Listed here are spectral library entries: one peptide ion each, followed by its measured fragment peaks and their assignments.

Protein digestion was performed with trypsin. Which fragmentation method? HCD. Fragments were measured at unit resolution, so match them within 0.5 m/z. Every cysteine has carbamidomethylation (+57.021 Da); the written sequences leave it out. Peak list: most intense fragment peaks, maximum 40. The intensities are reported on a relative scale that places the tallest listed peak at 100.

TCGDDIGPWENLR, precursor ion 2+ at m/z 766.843
129.09 [7%],
136.06 [7%],
159.12 [8%] = imm. W,
171.08 [10%],
175.14 [11%] = y1,
176.05 [11%],
178.06 [25%],
194.06 [15%],
199.18 [11%],
210.08 [17%],
212.03 [15%],
218.08 [9%],
227.07 [14%],
228.16 [11%],
234.14 [9%] = a2,
235.15 [8%],
244.19 [10%] = b2-H2O,
262.13 [22%] = b2,
288.19 [11%] = y2,
315.22 [11%],
333.16 [8%],
356.11 [7%],
402.32 [13%] = y3,
434.17 [7%] = b4,
448.16 [11%],
531.30 [7%],
814.51 [25%] = y6,
815.51 [10%] = y6+i,
854.57 [8%] = y7-NH3,
871.57 [100%] = y7,
872.51 [41%] = y7+i,
875.63 [10%],
876.66 [7%],
984.71 [34%] = y8,
985.68 [10%] = y8+i,
1017.53 [7%],
1099.68 [11%] = y9,
1100.76 [11%],
1271.76 [34%] = y11,
1272.72 [19%] = y11+i
P(correct): 99%